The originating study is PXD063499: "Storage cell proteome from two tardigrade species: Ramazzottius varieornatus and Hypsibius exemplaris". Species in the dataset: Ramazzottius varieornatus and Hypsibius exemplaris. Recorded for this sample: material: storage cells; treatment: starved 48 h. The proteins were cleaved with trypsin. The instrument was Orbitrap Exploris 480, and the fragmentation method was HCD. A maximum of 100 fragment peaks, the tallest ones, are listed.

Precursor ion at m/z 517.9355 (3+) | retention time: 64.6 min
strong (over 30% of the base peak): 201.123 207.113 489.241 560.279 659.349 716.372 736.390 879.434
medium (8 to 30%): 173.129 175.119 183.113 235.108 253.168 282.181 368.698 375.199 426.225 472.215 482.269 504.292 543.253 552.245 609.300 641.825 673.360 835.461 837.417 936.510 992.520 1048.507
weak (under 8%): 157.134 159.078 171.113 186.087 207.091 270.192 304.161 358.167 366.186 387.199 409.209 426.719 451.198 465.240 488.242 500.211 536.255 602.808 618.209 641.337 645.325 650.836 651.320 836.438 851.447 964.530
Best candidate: SFIRPDYIANAER
Posterior probability: 99%
Other contenders: -
Calculated mass: 1550.7841 Da | Share of listed intensity explained: 63% | Bonds covered: 10 of 12 | Organism: Ramazzottius varieornatus | Observed mass: 1550.785 Da | Stretches of unproven order: S1-F2, P5-D6
Assignments: y(1) 175.119, y(2) 304.161, y(3) 375.199, y(4) 489.241, y(5) 560.279, y(6) 673.360, y(9) 1048.507, y(10)++ 602.808, y(11)++ 659.349, b(2) 235.108, b(4) 504.292, b(6) 716.372, b(7) 879.434, b(8) 992.520, y(4)-NH3 472.215, y(5)-NH3 543.253, y(11)-NH3++ 650.836, a(2) 207.113, a(7) 851.447, a(8) 964.530, int. AN 186.087, int. IR 270.192, int. IRPD 482.269